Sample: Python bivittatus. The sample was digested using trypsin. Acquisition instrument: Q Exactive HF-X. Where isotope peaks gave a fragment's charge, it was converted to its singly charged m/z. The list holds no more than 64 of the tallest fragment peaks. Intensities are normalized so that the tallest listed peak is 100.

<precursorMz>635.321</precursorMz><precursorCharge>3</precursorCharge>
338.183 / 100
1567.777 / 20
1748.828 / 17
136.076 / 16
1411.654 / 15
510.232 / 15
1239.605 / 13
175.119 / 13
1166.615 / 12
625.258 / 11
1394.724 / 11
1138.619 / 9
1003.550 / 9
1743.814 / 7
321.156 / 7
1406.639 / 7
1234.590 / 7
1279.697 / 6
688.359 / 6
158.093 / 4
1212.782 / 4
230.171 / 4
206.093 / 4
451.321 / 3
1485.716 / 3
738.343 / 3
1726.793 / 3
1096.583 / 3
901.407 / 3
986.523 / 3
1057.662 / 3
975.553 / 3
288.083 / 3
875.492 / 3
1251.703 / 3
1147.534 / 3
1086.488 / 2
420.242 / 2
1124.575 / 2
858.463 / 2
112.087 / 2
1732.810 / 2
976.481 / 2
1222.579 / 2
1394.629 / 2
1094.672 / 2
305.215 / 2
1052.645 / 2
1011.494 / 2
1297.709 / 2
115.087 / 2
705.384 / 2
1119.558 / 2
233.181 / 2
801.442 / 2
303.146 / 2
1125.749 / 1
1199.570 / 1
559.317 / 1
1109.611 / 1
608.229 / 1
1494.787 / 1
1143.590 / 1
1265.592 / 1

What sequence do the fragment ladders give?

From precursor m/z 635.321 and charge 3+, the neutral mass comes to 1902.941 Da.

Reading from the C-terminal end, the y series starts at water plus a proton (19.018):
y1 175.119: +156.101 = R
y2 338.183: +163.064 = Y
y4 510.232: +172.049 = perhaps D + G (order unknown)
y5 625.258: +115.026 = maybe D
y6 738.343: +113.085 = L/I
y7 901.407: +163.064 = Y
y9 1086.488: +185.081 = perhaps A + N, or G + Q (order unknown)
y10 1199.570: +113.082 = L/I
The gap from the last y ion to the whole peptide (MH+) is 704.38, which corresponds to a gap (residues unknown)

b-ion series, N-terminus onward, starting at 1.007 (a proton):
b1 420.242: +419.235 = D with the terminal +304.21
b3 705.384: +285.142 = perhaps E + R, or V + W (order unknown)
b5 875.492: +170.108 = perhaps A + V, or G + L/I (order unknown)
b6 1003.550: +128.058 = Q
b7 1166.615: +163.065 = Y
b8 1279.697: +113.082 = L/I
b9 1394.724: +115.027 = maybe D

Between the cleavages of b 875.492 and y 1086.488, by the precursor mass: 57.02 = G

The steps fix [TMTpro]-D(285.142 Da)LGQYL(115.027 Da)(172.049 Da)YR, where a mass stands for residues that they leave open. L is written for L/I.

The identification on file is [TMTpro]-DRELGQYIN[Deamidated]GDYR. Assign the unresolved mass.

The gap of 285.142 is RE, calculated 285.144.
The gap of 115.027 is N[Deamidated], calculated 115.027.
The gap of 172.049 is GD, calculated 172.048.
Calculated mass 1902.940 Da; observed 1902.941 Da.

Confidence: 99%
Fragment matches: R-NH3 immonium = 112.09, Y immonium = 136.08, y1-NH3 = 158.09, y1 = 175.12, internal N[Deamidated]GD = 288.08, cleaved tag = 305.22, y2-NH3 = 321.16, y2 = 338.18, b1 = 420.24, y4 = 510.23, b2-NH3 = 559.32, y5-NH3 = 608.23, y5 = 625.26, b3-NH3 = 688.36, b3 = 705.38, y6 = 738.34, b4-NH3 = 801.44, b5-NH3 = 858.46, b5 = 875.49, y7 = 901.41, a6 = 975.55, b6-NH3 = 986.52, b6 = 1003.55, y9 = 1086.49, a7 = 1138.62, b7 = 1166.62, y10 = 1199.57, a8 = 1251.70, b8 = 1279.70, b9 = 1394.72